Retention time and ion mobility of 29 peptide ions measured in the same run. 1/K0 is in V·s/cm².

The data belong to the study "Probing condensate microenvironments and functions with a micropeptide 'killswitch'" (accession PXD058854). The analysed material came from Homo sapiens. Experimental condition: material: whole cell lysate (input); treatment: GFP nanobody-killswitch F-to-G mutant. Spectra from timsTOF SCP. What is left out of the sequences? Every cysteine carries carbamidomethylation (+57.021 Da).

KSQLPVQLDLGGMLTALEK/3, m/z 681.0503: 58.5 min, 1/K0 0.959
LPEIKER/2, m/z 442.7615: 28.3 min, 1/K0 0.796
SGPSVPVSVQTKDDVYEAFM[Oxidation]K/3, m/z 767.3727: 37.8 min, 1/K0 0.942
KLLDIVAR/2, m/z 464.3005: 29.6 min, 1/K0 0.827
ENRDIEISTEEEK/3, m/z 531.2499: 17.6 min, 1/K0 0.811
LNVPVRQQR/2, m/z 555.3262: 16.4 min, 1/K0 0.901
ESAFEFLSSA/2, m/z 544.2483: 49.9 min, 1/K0 0.838
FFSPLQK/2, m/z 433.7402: 31.4 min, 1/K0 0.788
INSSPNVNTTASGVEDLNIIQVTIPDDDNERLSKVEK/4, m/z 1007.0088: 45.9 min, 1/K0 1.132
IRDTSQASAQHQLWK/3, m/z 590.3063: 18.2 min, 1/K0 0.872
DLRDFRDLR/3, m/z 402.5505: 26.4 min, 1/K0 0.742
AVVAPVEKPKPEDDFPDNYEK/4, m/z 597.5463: 27.5 min, 1/K0 0.916
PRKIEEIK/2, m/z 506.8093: 11.5 min, 1/K0 0.870
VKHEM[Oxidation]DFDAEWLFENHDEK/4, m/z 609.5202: 37.6 min, 1/K0 0.894
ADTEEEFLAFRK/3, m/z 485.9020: 33.6 min, 1/K0 0.775
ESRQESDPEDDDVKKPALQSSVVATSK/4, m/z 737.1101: 20.9 min, 1/K0 0.940
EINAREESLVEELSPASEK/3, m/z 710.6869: 37.6 min, 1/K0 0.968
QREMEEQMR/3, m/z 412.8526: 11.8 min, 1/K0 0.745
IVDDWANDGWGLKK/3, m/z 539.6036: 36.6 min, 1/K0 0.821
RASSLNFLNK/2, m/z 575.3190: 26.2 min, 1/K0 0.905
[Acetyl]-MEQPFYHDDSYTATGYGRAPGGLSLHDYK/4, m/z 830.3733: 39.6 min, 1/K0 1.056
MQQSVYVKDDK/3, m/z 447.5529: 14.0 min, 1/K0 0.742
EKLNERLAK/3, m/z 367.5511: 11.9 min, 1/K0 0.693
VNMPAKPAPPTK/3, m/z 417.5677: 17.8 min, 1/K0 0.821
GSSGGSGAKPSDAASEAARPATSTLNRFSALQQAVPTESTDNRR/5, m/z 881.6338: 35.5 min, 1/K0 1.127
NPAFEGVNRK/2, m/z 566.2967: 14.9 min, 1/K0 0.901
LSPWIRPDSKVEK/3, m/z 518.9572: 25.5 min, 1/K0 0.806
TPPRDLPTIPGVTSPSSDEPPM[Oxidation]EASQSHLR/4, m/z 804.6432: 36.0 min, 1/K0 1.006
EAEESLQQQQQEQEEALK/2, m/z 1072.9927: 22.3 min, 1/K0 1.166